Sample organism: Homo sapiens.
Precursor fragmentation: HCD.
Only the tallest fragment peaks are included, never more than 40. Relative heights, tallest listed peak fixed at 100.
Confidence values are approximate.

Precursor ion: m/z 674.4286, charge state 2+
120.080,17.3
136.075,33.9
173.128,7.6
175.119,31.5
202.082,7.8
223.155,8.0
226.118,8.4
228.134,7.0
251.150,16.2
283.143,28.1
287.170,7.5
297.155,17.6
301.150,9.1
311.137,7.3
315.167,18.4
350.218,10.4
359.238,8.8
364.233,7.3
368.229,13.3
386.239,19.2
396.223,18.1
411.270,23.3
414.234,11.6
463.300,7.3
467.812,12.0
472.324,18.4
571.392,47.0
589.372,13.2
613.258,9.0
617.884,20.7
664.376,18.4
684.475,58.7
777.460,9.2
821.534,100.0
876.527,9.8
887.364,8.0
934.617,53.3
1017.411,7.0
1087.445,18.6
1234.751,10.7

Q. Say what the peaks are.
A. 175.119 = y1, 359.238 = y3, 472.324 = y4, 571.392 = y5, 684.475 = y6, 821.534 = y7, 411.270 = y7++, 934.617 = y8, 467.812 = y8++, 589.372 = y11++, 1234.751 = y12, 617.884 = y12++, 228.134 = b3, 315.167 = b4, 414.234 = b5, 664.376 = b7, 777.460 = b8, 876.527 = b9, 297.155 = b4-H2O, 396.223 = b5-H2O, 287.170 = a4, 386.239 = a5, 202.082 = internal GGS, 223.155 = internal LH-CO, 251.150 = internal LH, 301.150 = internal GGSV, 350.218 = internal VLH, 364.233 = internal LHL, 463.300 = internal VLHL

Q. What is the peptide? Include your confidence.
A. LGGSVLHLVLALR - 99%